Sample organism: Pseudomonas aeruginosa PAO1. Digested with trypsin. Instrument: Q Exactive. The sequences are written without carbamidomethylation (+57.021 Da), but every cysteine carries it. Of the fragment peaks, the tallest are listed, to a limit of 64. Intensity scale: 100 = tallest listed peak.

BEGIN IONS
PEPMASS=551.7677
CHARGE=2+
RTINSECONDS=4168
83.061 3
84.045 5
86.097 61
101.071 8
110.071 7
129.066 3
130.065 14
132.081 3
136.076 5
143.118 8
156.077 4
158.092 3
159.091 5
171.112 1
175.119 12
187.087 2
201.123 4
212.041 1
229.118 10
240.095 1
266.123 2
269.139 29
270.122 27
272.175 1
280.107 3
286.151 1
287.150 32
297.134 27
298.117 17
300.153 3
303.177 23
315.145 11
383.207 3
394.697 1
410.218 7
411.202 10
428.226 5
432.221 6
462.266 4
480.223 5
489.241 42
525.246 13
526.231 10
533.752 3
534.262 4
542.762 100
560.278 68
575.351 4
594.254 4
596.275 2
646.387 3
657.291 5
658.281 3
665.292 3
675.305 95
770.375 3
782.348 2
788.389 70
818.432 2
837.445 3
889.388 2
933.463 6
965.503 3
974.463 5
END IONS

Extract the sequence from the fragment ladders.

Precursor m/z = 551.7677, charge = 2+, neutral mass = 1101.521 Da.

In the y series, reading runs from the C-terminus and begins at water plus a proton (19.018):
y1 175.119: +156.101 = R
y? 303.177: +128.058 = a gap that could be Q, or A + G
y? 432.221: +129.044 = E
y? 489.241: +57.020 = G
y? 560.278: +71.037 = A
y? 675.305: +115.027 = D
y? 788.389: +113.084 = L/I
y? 974.463: +186.074 = W
Remaining mass between the last y ion and MH+: 128.07 = Q

We read the b series from the N-terminus, starting from a proton (1.007):
b2 315.145: +314.138 = a gap that could be Q + W
b3 428.226: +113.081 = L/I

Together the steps give QWLDAGE(128.058 Da)R, with each open stretch written as its mass. I and L are not distinguished.

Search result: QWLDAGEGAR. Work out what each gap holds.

The gap of 128.058 is GA, calculated 128.059.
Whole peptide: calculated 1101.520 Da, measured 1101.521.

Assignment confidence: near certain
Ion assignments: {"175.12": "y1", "303.18": "y3", "432.22": "y4", "489.24": "y5", "560.28": "y6", "675.31": "y7", "788.39": "y8", "394.70": "y8^2+", "974.46": "y9", "315.15": "b2", "428.23": "b3", "158.09": "y1-17", "286.15": "y3-17", "657.29": "y7-18", "658.28": "y7-17", "770.38": "y8-18", "297.13": "b2-18", "298.12": "b2-17", "410.22": "b3-18", "411.20": "b3-17", "525.25": "b4-18", "526.23": "b4-17", "782.35": "b7-18", "101.07": "a1", "287.15": "a2", "542.76": "p-18^2+", "129.07": "AG internal", "201.12": "LD-28 internal", "229.12": "LD internal", "300.15": "LDA internal", "84.05": "imm. E-18", "86.10": "imm. L/I", "159.09": "imm. W"}